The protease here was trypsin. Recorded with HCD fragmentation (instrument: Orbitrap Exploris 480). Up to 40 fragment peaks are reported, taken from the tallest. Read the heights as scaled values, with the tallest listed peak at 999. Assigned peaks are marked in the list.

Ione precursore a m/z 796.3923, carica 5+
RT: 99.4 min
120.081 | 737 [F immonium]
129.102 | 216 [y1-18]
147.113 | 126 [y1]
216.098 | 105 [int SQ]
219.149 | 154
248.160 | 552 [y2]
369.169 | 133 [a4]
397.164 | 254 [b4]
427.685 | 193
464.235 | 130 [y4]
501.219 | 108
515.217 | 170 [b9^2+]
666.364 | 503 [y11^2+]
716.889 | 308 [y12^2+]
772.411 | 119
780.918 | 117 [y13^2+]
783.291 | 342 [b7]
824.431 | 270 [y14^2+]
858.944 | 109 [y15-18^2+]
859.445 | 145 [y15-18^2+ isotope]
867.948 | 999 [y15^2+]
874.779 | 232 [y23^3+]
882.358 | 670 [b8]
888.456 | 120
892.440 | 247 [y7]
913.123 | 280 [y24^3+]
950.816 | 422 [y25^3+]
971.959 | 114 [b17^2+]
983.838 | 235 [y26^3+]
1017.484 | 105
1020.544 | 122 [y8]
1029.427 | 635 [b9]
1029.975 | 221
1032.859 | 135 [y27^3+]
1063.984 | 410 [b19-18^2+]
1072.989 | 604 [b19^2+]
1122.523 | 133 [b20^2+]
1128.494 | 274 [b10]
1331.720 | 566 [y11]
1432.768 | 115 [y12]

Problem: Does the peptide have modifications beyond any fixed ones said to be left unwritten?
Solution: Reportable modification: yes; carbamidomethylation on C6.

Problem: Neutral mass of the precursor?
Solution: (m/z − 1.00728) × 5 = 3976.925 Da.

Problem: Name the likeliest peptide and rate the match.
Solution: AMGHPC[Carbamidomethyl]EVFVIDTRTIDDSVSSQTPTLKWEITDTK
How sure: very high
Other possibilities: none in contention

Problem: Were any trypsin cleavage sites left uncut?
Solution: 2 in total, after R14 and K28.

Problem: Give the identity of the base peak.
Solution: Peak m/z 867.948 -> y15^2+: the last 15 residues (SSQTPTLKWEITDTK), charge 2+.

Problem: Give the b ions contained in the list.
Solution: b4, b7, b8, b9, b10, b17, b19 and b20.

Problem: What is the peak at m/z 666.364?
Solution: m/z 666.364 is assigned as y11^2+, that is, the last 11 residues (PTLKWEITDTK), charge 2+.